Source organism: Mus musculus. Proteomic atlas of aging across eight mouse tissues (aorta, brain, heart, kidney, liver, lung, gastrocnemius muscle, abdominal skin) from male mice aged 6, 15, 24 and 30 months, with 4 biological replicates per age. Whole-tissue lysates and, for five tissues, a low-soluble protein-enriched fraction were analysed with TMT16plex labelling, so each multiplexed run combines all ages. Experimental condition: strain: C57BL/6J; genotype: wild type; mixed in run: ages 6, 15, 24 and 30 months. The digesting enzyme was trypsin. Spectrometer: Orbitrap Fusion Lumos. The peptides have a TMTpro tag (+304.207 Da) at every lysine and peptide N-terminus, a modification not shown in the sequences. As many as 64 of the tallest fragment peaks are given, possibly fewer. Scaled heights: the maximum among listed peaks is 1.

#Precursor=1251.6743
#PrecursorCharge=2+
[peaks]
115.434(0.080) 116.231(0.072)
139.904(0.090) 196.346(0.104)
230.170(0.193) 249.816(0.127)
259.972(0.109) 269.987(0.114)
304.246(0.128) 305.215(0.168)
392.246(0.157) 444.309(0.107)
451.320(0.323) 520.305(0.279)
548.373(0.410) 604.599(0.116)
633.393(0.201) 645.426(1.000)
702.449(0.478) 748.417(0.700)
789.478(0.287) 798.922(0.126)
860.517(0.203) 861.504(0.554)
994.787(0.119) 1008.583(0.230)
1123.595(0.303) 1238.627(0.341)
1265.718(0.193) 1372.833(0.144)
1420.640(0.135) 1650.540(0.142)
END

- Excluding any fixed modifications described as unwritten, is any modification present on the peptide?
  No modifications to list.

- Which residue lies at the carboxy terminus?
  Lysine, i.e. K.

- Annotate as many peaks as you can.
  {"451.320": "y1 +K", "548.373": "y2 +P", "645.426": "y3 +P", "702.449": "y4 +G", "789.478": "y5 +S", "860.517": "y6 +A", "392.246": "b1 +S", "520.305": "b2 +Q", "633.393": "b3 +L", "748.417": "b4 +D", "861.504": "b5 +L", "1123.595": "b7 +FD", "1238.627": "b8 +D", "305.215": "tag ion"}

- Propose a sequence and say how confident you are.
  SQLDLFDDVGTFASGPPK
Match probability: 99%